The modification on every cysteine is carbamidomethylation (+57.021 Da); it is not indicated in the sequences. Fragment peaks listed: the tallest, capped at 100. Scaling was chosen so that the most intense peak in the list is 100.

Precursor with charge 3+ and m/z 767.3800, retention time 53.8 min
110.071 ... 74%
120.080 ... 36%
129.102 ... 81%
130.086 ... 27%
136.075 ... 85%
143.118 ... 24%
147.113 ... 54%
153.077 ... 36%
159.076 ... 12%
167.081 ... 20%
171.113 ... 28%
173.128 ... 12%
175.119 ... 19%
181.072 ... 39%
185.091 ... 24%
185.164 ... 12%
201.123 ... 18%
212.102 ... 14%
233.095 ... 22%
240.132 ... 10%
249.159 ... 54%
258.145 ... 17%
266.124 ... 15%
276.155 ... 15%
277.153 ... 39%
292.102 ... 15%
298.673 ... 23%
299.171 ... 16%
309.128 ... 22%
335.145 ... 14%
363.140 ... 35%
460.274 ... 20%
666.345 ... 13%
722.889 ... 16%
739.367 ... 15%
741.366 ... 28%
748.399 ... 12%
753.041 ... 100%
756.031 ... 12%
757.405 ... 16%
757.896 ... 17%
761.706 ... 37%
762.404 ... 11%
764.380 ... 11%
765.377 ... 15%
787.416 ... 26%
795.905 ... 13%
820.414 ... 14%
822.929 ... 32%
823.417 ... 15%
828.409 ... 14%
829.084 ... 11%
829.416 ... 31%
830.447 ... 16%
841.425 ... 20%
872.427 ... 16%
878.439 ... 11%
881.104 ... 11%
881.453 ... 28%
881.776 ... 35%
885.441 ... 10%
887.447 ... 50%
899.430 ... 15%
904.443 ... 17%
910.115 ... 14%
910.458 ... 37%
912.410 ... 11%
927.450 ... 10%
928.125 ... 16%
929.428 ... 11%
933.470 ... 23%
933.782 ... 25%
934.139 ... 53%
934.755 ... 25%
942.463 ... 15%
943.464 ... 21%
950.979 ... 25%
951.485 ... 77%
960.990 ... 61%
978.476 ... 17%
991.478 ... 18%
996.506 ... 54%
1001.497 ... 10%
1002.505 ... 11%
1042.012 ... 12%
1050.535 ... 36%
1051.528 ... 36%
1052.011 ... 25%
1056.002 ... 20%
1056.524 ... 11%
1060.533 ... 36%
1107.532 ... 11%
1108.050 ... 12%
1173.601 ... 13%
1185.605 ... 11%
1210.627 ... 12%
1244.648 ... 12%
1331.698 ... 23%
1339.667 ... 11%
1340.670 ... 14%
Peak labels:
147.113 → y1
276.155 → y2
460.274 → y4
1173.601 → y10
1244.648 → y11
1331.698 → y12
666.345 → y12^2
722.889 → y13^2
787.416 → y14^2
822.929 → y15^2
887.447 → y16^2
960.990 → y17^2
996.506 → y18^2
1060.533 → y19^2
181.072 → b1
309.128 → b2
129.102 → y1-H2O
130.086 → y1-NH3
258.145 → y2-H2O
878.439 → y16-H2O^2
1051.528 → y19-H2O^2
1052.011 → y19-NH3^2
292.102 → b2-NH3
363.140 → b3-NH3
912.410 → b16-NH3^2
153.077 → a1
761.706 → parent-NH3^3
110.071 → Imm-H
120.080 → Imm-F
First choice: [Carbamyl]-HQAFEAELSANQSRIDALEK (85%); none of these (15%)
Molecular formula: C97H154N30O35; Calculated monoisotopic mass: 2299.1193 Da; Explained intensity: 38%; Bond coverage: 13 of 19; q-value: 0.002; Measured neutral mass: 2299.118 Da; Order not fixed by the main ion series: N11-D16, A17-L18

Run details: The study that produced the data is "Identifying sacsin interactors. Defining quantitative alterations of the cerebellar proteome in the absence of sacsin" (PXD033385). The study covers Homo sapiens and Mus musculus. The sample: strain: C57BL/6; material: cerebellum; genotype: wild type; extract: whole tissue lysate (8 M urea); method: Orbitrap Exploris 480. The proteins underwent trypsin digestion. Dissociation method: HCD.